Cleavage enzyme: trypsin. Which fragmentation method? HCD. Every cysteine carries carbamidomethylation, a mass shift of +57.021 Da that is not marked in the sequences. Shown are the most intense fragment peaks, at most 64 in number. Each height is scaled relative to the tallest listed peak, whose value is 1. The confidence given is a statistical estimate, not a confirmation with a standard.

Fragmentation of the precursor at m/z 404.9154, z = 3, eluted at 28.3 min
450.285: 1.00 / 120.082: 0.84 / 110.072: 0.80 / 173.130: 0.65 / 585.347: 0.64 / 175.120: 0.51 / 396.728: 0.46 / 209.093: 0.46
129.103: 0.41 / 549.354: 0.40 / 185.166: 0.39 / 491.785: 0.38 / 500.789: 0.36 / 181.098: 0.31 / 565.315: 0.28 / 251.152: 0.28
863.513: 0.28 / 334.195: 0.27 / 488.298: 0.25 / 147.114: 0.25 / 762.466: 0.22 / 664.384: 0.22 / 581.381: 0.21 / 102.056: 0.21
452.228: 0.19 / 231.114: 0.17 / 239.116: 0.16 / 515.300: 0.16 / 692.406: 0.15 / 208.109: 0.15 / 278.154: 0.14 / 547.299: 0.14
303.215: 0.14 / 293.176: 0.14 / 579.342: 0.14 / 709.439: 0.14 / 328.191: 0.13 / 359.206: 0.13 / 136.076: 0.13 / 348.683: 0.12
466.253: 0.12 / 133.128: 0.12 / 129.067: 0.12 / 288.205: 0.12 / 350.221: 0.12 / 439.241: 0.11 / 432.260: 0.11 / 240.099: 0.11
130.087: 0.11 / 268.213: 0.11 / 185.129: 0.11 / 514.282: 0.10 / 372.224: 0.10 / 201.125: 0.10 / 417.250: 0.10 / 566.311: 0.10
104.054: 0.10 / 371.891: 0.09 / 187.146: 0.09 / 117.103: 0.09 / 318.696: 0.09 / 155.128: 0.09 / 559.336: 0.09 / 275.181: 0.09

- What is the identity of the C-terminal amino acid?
  Arginine (R)

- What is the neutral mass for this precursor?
  M = (m/z − 1.00728) × 3 = 1211.724 Da.

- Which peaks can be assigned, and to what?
  175.12 = y1 +R; 303.22 = y2 +K; 450.29 = y3 +F; 549.35 = y4 +V; 275.18 = y4++; 762.47 = y6 +NV; 863.51 = y7 +T; 432.26 = y7++; 500.79 = y8++ +H; 334.20 = y8+++; 371.89 = y9+++ +L; 350.22 = b3 +VLH; 565.32 = b5 +TN; 664.38 = b6 +V; 491.79 = y8-H2O++; 547.30 = b5-H2O; 185.17 = a2; 239.12 = int(HT); 251.15 = int(LH); 452.23 = int(HTNV); 110.07 = imm. H; 120.08 = imm. F; 372.22 = y9+++ isotope

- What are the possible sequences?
  VLHTNVVFKR [firm, 99%]